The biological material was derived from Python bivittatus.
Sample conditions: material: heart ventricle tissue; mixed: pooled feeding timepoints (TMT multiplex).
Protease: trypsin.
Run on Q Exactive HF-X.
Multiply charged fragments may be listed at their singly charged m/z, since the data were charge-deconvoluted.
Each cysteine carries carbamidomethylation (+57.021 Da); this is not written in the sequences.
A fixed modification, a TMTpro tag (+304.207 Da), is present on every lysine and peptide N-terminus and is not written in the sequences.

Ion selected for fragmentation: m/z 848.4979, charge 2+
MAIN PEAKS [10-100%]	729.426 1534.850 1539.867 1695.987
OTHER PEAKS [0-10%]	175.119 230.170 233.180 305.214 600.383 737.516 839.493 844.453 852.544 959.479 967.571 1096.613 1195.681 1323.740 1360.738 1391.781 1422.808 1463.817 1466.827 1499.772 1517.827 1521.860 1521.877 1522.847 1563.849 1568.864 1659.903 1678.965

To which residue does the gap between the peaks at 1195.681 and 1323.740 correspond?
That is a gap of 128.059, so it matches glutamine (Q) (residue mass 128.059).

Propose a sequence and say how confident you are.
KDDEVQVVR (high, 99%)

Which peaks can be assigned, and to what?
175.119 y1
305.214 cleaved tag
600.383 y5
729.426 y6
737.516 b1
839.493 prec-H2O^2
844.453 y7
852.544 b2
959.479 y8
967.571 b3
1096.613 b4
1195.681 b5
1323.740 b6
1422.808 b7
1521.877 b8
1695.987 prec

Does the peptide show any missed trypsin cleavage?
1, namely after K1.

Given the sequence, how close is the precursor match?
The m/z calculates to 848.4979, so the error is 0.0 ppm.

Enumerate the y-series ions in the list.
y1, y5, y6, y7 and y8.